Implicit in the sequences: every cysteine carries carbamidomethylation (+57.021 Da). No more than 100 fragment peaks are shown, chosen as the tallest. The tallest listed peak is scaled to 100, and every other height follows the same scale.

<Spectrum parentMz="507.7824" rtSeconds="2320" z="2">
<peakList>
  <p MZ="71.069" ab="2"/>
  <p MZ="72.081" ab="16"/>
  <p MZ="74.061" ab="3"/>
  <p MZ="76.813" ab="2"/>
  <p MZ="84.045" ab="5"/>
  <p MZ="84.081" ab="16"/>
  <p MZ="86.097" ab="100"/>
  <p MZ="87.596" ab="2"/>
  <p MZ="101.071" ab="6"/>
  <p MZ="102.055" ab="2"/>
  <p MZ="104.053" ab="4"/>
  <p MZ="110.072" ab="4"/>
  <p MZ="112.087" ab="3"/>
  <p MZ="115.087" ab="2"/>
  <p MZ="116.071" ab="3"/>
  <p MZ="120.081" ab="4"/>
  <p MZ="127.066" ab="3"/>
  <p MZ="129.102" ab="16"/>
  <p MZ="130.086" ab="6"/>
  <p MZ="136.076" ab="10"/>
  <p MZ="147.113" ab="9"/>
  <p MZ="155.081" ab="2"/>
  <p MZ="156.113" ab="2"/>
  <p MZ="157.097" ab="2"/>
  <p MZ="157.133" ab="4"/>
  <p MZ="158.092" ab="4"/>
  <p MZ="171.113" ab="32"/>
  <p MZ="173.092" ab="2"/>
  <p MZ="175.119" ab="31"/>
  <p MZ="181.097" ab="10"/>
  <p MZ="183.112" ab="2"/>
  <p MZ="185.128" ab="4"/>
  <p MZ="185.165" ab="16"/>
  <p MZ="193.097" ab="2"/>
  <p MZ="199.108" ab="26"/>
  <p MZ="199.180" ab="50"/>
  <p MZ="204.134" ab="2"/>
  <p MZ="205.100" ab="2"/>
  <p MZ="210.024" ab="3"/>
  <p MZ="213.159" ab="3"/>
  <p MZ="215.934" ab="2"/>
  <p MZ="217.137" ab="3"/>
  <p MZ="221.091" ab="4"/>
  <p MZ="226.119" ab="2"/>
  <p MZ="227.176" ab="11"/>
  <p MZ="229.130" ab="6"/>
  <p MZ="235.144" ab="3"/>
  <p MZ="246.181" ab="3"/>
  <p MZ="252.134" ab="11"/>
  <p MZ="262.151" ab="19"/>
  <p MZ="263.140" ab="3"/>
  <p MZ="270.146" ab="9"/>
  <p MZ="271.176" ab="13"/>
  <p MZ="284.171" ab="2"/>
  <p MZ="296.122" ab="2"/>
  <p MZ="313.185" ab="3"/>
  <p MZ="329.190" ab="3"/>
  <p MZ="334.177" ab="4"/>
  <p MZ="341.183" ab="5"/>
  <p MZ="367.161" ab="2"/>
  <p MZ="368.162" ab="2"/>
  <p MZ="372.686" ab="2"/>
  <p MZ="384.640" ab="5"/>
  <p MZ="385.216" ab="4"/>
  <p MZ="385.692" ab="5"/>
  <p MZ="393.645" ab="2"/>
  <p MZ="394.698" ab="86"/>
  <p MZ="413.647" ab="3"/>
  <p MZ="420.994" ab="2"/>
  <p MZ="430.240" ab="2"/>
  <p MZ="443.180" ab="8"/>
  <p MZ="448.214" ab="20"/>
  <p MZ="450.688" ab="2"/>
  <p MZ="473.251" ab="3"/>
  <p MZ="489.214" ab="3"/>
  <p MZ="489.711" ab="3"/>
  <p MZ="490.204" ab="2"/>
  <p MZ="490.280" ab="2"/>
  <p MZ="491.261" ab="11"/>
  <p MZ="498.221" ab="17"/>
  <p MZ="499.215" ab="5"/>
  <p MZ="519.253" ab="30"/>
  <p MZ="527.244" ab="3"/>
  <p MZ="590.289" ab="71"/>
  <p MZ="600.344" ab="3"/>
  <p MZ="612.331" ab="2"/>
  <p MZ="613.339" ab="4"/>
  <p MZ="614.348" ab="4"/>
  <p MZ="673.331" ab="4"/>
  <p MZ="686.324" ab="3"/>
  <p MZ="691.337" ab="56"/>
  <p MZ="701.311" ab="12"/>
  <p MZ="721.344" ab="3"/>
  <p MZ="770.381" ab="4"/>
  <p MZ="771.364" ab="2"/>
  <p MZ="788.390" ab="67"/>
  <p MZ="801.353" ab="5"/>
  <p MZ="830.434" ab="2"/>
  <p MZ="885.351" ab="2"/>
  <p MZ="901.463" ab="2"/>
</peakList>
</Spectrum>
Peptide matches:
- LLPTAAGESR (confidence 0.99)
Mods: none | Calculated mass: 1013.5506 Da | Matched intensity: 68% | Bond coverage: 7 of 9 | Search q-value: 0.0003 | Protein: Putative lipoprotein (PBR_2734, D8DZ21) | Position in protein: 248-257 | Species: Segatella baroniae | Observed mass: 1013.550 Da | Order taken from the database: G7-E8
Fragment annotation:
T immonium	74.061
E-H2O immonium	84.045
L/I immonium	86.097
E immonium	102.055
R-NH3 immonium	112.087
internal TA-H2O	155.081
y1-NH3	158.092
internal PT-CO	171.113
internal TA	173.092
y1	175.119
internal PT-H2O	181.097
internal PT	199.108
a2	199.180
b2	227.176
internal PTA-H2O	252.134
y2	262.151
internal PTA	270.146
internal PTAA	341.183
y8-H2O++	385.692
y8++	394.698
y4	448.214
y5	519.253
internal PTAAGE	527.244
y6	590.289
y7-H2O	673.331
y7	691.337
y8-H2O	770.381
y8-NH3	771.364
y8	788.390

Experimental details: The material is from Segatella baroniae B14. Prevotella bryantii B14 was grown anaerobically with or without monensin (ethanol vehicle control) and sampled over 72 h for label-free proteomics. The design compares monensin-treated and control cultures across time points, with triplicate cultures. Sample conditions: strain: B14; material: cells; medium: M2-B. The sample was digested using trypsin. Instrument: Q Exactive HF; fragmentation: HCD.